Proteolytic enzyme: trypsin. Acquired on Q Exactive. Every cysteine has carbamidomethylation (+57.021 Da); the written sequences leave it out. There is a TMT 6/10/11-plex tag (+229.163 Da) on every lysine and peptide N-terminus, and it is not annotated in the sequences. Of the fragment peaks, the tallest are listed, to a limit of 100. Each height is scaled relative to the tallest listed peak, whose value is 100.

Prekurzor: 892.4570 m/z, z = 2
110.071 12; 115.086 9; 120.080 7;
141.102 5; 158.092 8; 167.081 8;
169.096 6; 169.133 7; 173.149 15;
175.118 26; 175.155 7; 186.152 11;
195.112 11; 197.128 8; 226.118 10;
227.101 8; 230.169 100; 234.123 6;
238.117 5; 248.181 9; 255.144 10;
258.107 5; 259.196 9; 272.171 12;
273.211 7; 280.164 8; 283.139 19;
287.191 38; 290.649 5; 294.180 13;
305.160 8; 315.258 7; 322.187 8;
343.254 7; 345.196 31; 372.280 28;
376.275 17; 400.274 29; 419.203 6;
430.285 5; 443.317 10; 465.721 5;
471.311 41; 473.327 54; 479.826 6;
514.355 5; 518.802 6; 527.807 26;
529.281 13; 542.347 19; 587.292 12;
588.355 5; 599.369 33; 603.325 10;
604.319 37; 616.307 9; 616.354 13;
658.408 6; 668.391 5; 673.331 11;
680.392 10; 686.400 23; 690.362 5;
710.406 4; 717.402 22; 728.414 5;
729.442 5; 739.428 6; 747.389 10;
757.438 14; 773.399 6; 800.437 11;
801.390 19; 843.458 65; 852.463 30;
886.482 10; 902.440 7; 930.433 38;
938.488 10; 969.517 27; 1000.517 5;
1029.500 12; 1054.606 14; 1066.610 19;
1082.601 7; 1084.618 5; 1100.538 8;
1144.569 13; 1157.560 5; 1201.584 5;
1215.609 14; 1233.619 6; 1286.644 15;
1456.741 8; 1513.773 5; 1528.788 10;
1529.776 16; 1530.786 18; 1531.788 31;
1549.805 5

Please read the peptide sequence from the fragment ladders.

The precursor, m/z 892.4570 with charge state 2+, has neutral mass 1782.899 Da.

With water plus a proton (19.018) as the starting point, the y ladder from the C-terminus reads:
y1 175.118: +156.100 = R
y2 322.187: +147.069 = F
y? 604.319: +282.132 = a gap of unknown composition
y? 717.402: +113.083 = L/I
Gap from the last y ion to MH+: 1066.50 = a gap of unknown composition

b ions, from the N-terminus, starting at a proton (1.007):
b1 287.191: +286.184 = G with the terminal +229.16
b2 400.274: +113.083 = L/I
b3 471.311: +71.037 = A
b4 542.347: +71.036 = A
b5 599.369: +57.022 = G
b6 686.400: +87.031 = S
b7 757.438: +71.038 = A
b8 886.482: +129.044 = E

The complement of y 717.402 lies 181.03 from b 886.482: T(+79.97)

Combined: GLAAGSAET(ph)L[282.132 Da]FR. These steps give only the mass of each gap. L stands for leucine or isoleucine, which have the same mass.

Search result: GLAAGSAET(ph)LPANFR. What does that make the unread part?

The gap of 282.132 is PAN, calculated 282.133.
The whole peptide comes to 1782.887 Da, against 1782.899 measured.

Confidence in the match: 90%
Explained peaks:
230.169 intact tag
843.458 precursor-98^2
471.311 b3
287.191 b1
604.319 y5
599.369 b5
400.274 b2
372.280 a2
969.517 b9-98
175.118 y1
686.400 b6
717.402 y6
283.139 internal-PAN
542.347 b4
1286.644 y13-98
757.438 b7
1215.609 y12-98
1144.569 y11-98
587.292 y5-17
800.437 y7-98
443.317 a3
886.482 b8
259.196 a1
158.092 y1-17
322.187 y2
305.160 y2-17
1082.601 b10-98
120.080 F immonium
658.408 a6
419.203 y3-17
739.428 b7-18
729.442 a7
1000.517 y9-98
668.391 b6-18
514.355 a4